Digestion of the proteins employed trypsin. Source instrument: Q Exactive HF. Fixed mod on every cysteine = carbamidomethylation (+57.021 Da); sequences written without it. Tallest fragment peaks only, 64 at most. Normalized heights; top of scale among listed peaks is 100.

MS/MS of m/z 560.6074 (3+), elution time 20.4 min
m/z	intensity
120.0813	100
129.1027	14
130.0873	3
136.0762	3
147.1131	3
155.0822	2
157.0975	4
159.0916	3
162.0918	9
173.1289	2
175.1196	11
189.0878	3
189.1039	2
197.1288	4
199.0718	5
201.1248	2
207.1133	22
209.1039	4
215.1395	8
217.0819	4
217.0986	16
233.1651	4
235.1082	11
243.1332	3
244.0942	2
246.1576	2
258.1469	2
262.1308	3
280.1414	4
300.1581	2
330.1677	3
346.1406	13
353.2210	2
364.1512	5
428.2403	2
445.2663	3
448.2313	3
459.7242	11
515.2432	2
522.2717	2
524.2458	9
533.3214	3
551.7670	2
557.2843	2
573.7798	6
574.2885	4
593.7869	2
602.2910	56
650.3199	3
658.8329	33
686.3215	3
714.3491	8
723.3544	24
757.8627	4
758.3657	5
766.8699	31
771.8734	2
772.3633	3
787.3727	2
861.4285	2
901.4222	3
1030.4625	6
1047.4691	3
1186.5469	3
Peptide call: FSEIGVENTEENRR (0.99)
PTMs: none | Chemical formula: C69H110N22O27 | Calculated monoisotopic mass: 1678.7911 Da | Observed mass: 1678.800 Da | Order taken from the database: N8-E11, N12-R13
What each peak is: {"175.1196": "y1", "445.2663": "y3", "459.7242": "y7++", "524.2458": "y8++", "573.7798": "y9++", "602.2910": "y10++", "658.8329": "y11++", "723.3544": "y12++", "766.8699": "y13++", "235.1082": "b2", "364.1512": "b3", "428.2403": "y3-NH3", "557.2843": "y4-NH3", "686.3215": "y5-NH3", "787.3727": "y6-NH3", "901.4222": "y7-NH3", "1030.4625": "y8-NH3", "515.2432": "y8-H2O++", "1186.5469": "y10-NH3", "650.3199": "y11-NH3++", "714.3491": "y12-H2O++", "757.8627": "y13-H2O++", "217.0986": "b2-H2O", "346.1406": "b3-H2O", "207.1133": "a2", "129.1027": "internal-GV-CO", "157.0975": "internal-GV", "189.0878": "internal-SE-CO", "199.0718": "internal-SE-H2O", "215.1395": "internal-EI-CO", "217.0819": "internal-SE", "243.1332": "internal-EI", "244.0942": "internal-EN", "300.1581": "internal-EIG", "330.1677": "internal-SEI", "120.0813": "immonium F", "758.3657": "y13-H2O++ isotope"}